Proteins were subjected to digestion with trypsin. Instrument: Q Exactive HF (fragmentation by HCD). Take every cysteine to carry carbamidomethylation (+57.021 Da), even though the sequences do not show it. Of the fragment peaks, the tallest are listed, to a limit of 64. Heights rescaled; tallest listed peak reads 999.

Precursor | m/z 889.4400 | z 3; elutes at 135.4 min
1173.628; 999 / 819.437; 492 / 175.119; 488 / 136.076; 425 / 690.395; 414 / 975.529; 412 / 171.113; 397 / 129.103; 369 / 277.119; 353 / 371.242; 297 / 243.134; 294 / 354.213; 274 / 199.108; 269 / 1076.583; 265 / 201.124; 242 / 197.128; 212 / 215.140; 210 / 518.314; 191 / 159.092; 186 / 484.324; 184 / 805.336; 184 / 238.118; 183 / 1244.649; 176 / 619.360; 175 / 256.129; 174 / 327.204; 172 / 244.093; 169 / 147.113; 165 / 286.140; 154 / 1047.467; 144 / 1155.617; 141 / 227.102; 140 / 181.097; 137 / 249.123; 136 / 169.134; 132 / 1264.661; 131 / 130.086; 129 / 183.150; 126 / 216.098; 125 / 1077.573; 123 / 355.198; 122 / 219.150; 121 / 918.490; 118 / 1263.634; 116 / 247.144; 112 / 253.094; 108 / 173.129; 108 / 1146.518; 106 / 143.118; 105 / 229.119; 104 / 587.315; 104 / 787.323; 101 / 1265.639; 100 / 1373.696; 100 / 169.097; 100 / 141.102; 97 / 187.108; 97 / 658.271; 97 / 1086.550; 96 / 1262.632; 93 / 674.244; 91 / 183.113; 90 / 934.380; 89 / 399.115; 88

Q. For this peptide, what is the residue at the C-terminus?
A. R, that is, arginine.

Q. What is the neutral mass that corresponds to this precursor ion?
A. 2665.298 Da [(m/z − 1.00728) × 3].

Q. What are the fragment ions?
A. 175.12: y(1) | 371.24: y(3) | 518.31: y(4) | 619.36: y(5) | 690.40: y(6) | 819.44: y(7) | 918.49: y(8) | 975.53: y(9) | 1076.58: y(10) | 1173.63: y(11) | 587.32: y(11) 2+ | 1244.65: y(12) | 1373.70: y(13) | 243.13: b(2) | 658.27: b(6) | 805.34: b(7) | 1047.47: b(9) | 1146.52: b(10) | 354.21: y(3)-NH3 | 1155.62: y(11)-H2O | 787.32: b(7)-H2O | 215.14: a(2) | 141.10: int. AP-CO | 169.10: int. AP | 169.13: int. PV-CO | 171.11: int. PT-CO | 181.10: int. PT-H2O | 197.13: int. PV | 199.11: int. PT | 201.12: int. EV-CO | 216.10: int. DQ-CO | 219.15: int. VF-CO | 229.12: int. EV | 238.12: int. PTG-H2O | 244.09: int. DQ | 247.14: int. VF | 249.12: int. TF | 256.13: int. PTG | 277.12: int. FE | 286.14: int. GVE | 355.20: int. PTGV

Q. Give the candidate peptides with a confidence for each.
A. LEGDDQFLEVFEAPTGVEATFPVR
Posterior probability: 99%

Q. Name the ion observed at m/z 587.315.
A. The identity of the m/z 587.315 peak is y(11) 2+: the last 11 residues (PTGVEATFPVR), charge 2+.

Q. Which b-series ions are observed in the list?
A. b2, b6, b7, b9 and b10.

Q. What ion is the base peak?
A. The signal at m/z 1173.628 corresponds to y(11), namely the last 11 residues (PTGVEATFPVR), charge 1+.

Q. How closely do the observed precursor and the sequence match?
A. Since the calculated m/z is 889.4377, the error works out to +2.6 ppm.